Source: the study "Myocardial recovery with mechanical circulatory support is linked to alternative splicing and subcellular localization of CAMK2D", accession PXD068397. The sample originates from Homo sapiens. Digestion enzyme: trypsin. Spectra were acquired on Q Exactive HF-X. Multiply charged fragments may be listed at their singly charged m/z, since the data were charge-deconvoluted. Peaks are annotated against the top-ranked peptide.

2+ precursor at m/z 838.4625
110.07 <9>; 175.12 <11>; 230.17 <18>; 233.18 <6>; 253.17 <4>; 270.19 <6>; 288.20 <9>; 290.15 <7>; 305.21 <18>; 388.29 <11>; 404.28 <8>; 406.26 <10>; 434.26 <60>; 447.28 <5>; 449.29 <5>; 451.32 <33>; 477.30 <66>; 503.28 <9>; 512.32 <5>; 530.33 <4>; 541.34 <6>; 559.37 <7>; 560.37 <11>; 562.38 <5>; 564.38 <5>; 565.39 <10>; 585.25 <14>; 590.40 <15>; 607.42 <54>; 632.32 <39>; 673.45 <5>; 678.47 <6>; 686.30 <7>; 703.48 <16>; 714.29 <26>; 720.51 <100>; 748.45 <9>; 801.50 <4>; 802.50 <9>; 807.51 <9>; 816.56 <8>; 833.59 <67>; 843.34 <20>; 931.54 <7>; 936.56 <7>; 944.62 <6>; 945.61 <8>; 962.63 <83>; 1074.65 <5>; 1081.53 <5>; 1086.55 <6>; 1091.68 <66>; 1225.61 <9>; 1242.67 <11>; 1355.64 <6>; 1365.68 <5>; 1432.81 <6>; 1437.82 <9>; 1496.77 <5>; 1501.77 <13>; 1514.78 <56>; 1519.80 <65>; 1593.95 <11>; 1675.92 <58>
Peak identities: 270.19 = internal IR, 305.21 = cleaved tag, 406.26 = a1+, 434.26 = b1+, 451.32 = y1+, 512.32 = internal EIIR, 585.25 = b2+, 590.40 = y2-NH3+, 607.42 = y2+, 686.30 = a3+, 703.48 = y3-NH3+, 714.29 = b3+, 720.51 = y3+, 816.56 = y4-NH3+, 833.59 = y4+, 843.34 = b4+, 944.62 = y5-H2O+, 945.61 = y5-NH3+, 962.63 = y5+, 1074.65 = y6-NH3+, 1091.68 = y6+, 1225.61 = b7+, 1242.67 = y7+, 1675.92 = p+
Best candidate: [TMTpro]-EC[Trioxidation]EEIIRK[TMTpro]
Confidence: highly likely
PTMs: a TMTpro tag on the N-terminus, trioxidation on C2 and a TMTpro tag on K8 | Monoisotopic mass: 1674.9108 Da | Error: -0.2 ppm | Bond coverage: 7 of 7 | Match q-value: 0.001 | Organism: Homo sapiens | Measured neutral mass: 1674.910 Da | Order taken from the database: none